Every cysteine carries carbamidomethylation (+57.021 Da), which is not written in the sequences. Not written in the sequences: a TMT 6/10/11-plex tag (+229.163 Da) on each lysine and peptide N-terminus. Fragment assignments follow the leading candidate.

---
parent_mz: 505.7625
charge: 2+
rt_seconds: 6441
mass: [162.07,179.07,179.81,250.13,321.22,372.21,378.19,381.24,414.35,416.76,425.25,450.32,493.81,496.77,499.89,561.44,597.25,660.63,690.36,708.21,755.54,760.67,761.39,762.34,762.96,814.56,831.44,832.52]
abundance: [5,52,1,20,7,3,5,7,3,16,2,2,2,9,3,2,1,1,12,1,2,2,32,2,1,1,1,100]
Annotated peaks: 162.07: y1-NH3+, 179.07: y1+, 250.13: y2+, 321.22: y3+, 414.35: b2+, 450.32: y4+, 496.77: precursor-H2O++, 561.44: b3+, 690.36: b4+, 761.39: b5+, 762.34: b5+ M+1, 832.52: b6+
Best candidate: AIFEAAC (confidence 99%)
Formula: C42[13C]4H72N9[15N]O13S | Monoisotopic mass: 1009.5106 Da | Precursor error: -0.1 ppm | Share of listed intensity explained: 83% | Bonds covered: 5 of 6 | Peptide ends: one end was not made by the enzyme | Order not shown by the fragments: A1-I2

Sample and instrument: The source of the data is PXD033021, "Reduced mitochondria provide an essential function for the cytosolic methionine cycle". The material is from Paratrimastix pyriformis. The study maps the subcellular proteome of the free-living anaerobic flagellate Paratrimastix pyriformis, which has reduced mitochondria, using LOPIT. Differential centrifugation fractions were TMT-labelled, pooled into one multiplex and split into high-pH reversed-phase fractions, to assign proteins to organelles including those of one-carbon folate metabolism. The sample: material: cells; tmt channels: differential centrifugation subcellular fractions (LOPIT). Digested with trypsin. Setup: Orbitrap Fusion, CID. Fragments were measured at unit resolution, so match them within 0.5 m/z.